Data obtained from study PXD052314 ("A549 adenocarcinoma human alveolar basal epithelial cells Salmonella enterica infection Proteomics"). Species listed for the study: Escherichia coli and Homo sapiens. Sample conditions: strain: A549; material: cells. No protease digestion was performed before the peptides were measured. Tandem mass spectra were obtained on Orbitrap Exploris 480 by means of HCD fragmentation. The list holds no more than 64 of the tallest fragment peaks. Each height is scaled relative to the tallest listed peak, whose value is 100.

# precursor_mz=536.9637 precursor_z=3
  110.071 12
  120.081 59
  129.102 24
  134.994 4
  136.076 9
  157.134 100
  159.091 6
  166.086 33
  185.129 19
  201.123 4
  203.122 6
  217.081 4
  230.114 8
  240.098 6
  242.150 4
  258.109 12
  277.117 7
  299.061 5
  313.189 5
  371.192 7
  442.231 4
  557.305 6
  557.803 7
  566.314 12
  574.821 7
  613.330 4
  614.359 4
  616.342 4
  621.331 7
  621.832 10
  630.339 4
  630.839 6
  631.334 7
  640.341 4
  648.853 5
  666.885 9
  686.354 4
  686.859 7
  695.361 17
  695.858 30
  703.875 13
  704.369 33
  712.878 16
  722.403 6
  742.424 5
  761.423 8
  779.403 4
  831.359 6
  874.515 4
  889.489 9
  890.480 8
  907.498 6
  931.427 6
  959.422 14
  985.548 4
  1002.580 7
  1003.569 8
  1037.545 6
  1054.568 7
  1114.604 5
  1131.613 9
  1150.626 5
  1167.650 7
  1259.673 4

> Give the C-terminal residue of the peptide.
The residue is phenylalanine (F).

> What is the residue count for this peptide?
Residues: 13.

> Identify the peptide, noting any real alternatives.
1. AIQELFKRISEQF	almost certain, 99%

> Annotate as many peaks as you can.
120.08 F immonium, 157.13 a2, 166.09 y1, 185.13 b2, 201.12 internal IS, 217.08 internal SE, 230.11 internal QE-28, 240.10 internal QE-18, 242.15 internal IQ, 258.11 internal QE, 277.12 y2-17, 313.19 b3, 371.19 internal IQE, 442.23 b4, 640.34 y10-17^2+, 648.85 y10^2+, 703.88 y11-18^2+, 704.37 y11-17^2+, 712.88 y11^2+, 722.40 b12^2+, 779.40 y6, 889.49 y7-18, 890.48 y7-17, 907.50 y7, 1037.55 y8-17, 1054.57 y8, 1150.63 y9-17, 1167.65 y9

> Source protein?
Tubulin beta-3 chain (TUBB3, Q13509, Homo sapiens), residues 373 to 385 (other genes whose proteins hold it: 6).